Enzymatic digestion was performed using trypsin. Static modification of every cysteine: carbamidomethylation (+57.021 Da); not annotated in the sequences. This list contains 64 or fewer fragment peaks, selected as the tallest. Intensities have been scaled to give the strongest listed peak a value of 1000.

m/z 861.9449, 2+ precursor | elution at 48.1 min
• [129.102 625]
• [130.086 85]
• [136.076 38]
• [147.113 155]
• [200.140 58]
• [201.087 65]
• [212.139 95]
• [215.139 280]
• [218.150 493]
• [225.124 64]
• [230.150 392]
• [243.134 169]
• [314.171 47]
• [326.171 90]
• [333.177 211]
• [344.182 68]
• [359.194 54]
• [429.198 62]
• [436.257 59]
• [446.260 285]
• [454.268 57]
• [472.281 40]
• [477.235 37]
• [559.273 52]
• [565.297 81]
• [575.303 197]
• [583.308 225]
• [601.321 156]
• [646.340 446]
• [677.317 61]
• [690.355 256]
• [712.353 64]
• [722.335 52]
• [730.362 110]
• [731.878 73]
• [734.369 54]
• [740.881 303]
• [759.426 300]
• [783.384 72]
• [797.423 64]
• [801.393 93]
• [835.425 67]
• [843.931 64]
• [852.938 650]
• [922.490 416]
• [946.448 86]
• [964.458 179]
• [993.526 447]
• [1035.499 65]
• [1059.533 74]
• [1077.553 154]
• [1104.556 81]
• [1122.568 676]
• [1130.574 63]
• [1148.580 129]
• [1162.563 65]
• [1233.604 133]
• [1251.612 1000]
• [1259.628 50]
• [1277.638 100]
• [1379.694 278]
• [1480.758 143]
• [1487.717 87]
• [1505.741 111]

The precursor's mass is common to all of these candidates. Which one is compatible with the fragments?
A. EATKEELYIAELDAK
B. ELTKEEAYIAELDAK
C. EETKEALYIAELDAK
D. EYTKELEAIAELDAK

Select B (ELTKEEAYIAELDAK). Matched b and y fragment ions: 17 for A, 27 for B, 15 for C and 14 for D.

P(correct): 0.99
Assignments:
129.102	y1-H2O
130.086	y1-NH3
136.076	immonium Y
147.113	y1
200.140	y2-H2O
201.087	int(EA)
212.139	int(TK-H2O)
215.139	a2
218.150	y2
225.124	b2-H2O
230.150	int(TK)
243.134	b2
314.171	int(IAE)
326.171	b3-H2O
333.177	y3
344.182	b3
359.194	int(TKE)
429.198	int(AELD)
446.260	y4
454.268	b4-H2O
472.281	b4
477.235	int(EAYI)
575.303	y5
583.308	b5-H2O
601.321	b5
646.340	y6
690.355	y12++
712.353	b6-H2O
730.362	b6
731.878	y13-H2O++
740.881	y13++
759.426	y7
783.384	b7-H2O
797.423	y14++
801.393	b7
852.938	parent-H2O++
922.490	y8
946.448	b8-H2O
964.458	b8
993.526	y9
1059.533	b9-H2O
1077.553	b9
1104.556	y10-H2O
1122.568	y10
1130.574	b10-H2O
1148.580	b10
1233.604	y11-H2O
1251.612	y11
1259.628	b11-H2O
1277.638	b11
1379.694	y12
1480.758	y13
1487.717	b13-H2O
1505.741	b13